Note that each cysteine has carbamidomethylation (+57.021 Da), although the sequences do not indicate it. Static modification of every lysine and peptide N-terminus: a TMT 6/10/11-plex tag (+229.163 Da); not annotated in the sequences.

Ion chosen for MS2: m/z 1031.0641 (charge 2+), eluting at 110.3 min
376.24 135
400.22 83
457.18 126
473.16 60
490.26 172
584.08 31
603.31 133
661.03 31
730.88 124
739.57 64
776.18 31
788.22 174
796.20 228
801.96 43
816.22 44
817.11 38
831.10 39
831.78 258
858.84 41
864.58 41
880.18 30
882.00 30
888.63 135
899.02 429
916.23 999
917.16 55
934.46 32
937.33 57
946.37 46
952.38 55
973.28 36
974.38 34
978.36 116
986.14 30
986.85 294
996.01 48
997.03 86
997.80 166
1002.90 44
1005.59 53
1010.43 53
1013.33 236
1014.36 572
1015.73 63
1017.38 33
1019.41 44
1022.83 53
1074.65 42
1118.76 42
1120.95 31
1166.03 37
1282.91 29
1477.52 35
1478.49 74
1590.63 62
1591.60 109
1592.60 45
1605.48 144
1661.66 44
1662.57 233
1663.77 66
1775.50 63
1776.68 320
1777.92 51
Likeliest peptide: GAVPYVQAFDSLLANPVA
Probability: 90%
Other possibilities: none in contention
PTMs: only the fixed ones
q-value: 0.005
Taxon: Mus musculus
Specificity: one end was not made by the enzyme
Order not shown by the fragments: G1-V3, P4-V6, Q7-F9, D10-L12, N15-A18
Matched peaks: 400.22 is y4, 457.18 is b3, 584.08 is y6, 788.22 is a6, 816.22 is b6, 899.02 is y9, 1477.52 is b12, 1590.63 is b13, 1661.66 is b14

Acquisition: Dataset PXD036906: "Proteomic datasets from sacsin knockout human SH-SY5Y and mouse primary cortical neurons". In terms of species, the sample is from Mus musculus. The study asks how loss of sacsin, the protein mutated in the inherited cerebellar ataxia ARSACS, causes cellular deficits. Sacsin knockout and wild type human SH-SY5Y cells and mouse primary cortical neurons were profiled by proteome, phosphoproteome, kinome and surfaceome analyses. The single run here is a TMT-multiplexed primary neuron proteome search result that combines both genotypes. Protease for the digest: trypsin. The technique used to fragment the peptides was CID. MS2 resolution: low (0.5 m/z tolerance).